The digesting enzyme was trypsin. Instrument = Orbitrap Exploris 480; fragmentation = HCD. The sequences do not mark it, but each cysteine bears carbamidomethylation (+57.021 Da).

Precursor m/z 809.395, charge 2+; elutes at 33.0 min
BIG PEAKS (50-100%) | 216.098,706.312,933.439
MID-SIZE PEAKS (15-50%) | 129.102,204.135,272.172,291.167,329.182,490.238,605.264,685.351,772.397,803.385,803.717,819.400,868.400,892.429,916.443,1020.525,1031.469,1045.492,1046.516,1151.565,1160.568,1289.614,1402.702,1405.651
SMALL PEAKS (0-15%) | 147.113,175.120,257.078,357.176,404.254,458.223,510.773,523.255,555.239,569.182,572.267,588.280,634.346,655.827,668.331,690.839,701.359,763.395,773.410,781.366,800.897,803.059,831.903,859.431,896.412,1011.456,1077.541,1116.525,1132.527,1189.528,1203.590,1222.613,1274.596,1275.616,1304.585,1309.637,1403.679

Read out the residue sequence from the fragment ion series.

Converting the precursor at m/z 809.395 (2+) to neutral mass gives 1616.775 Da.

y ladder, read from the C-terminal end, beginning with water plus a proton (19.018):
y1 175.120: +156.102 = R
y ion 490.238: +315.118 = a gap (could be E + W, in either order)
y ion 605.264: +115.026 = maybe D
y ion 706.312: +101.048 = T
y ion 819.400: +113.088 = L/I
y ion 933.439: +114.039 = N
y ion 1046.516: +113.077 = L/I
y ion 1160.568: +114.052 = N
y ion 1289.614: +129.046 = E
y ion 1402.702: +113.088 = L/I
Whole peptide (MH+) minus the last y ion: 215.08 = a gap (could be N + T, or Q + S, in either order)

In the b series, reading runs from the N-terminus and begins at a proton (1.007):
b2 216.098: +215.091 = a gap (could be N + T, or Q + S, in either order)
b3 329.182: +113.084 = L/I
b4 458.223: +129.041 = E
b5 572.267: +114.044 = N
b6 685.351: +113.084 = L/I

These singly charged ions give only part of the sequence: [215.091 Da]LENLNLT[115.026 Da][315.118 Da]R. Each L may be isoleucine.

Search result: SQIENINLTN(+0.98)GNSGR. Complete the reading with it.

The gap of 215.091 is SQ, calculated 215.091.
The gap of 115.026 is N(+0.98), calculated 115.027.
The gap of 315.118 is GNSG, calculated 315.118.
The peptide's calculated mass is 1616.775 Da.

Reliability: high
Matched peaks:
y1: 175.12
b2: 216.10
b3: 329.18
int. IEN: 357.18
b4: 458.22
y5: 490.24
b5-17: 555.24
b5: 572.27
y6: 605.26
b6-17: 668.33
b6: 685.35
y7: 706.31
y8: 819.40
y9: 933.44
y10: 1046.52
y11: 1160.57
y12: 1289.61
y13: 1402.70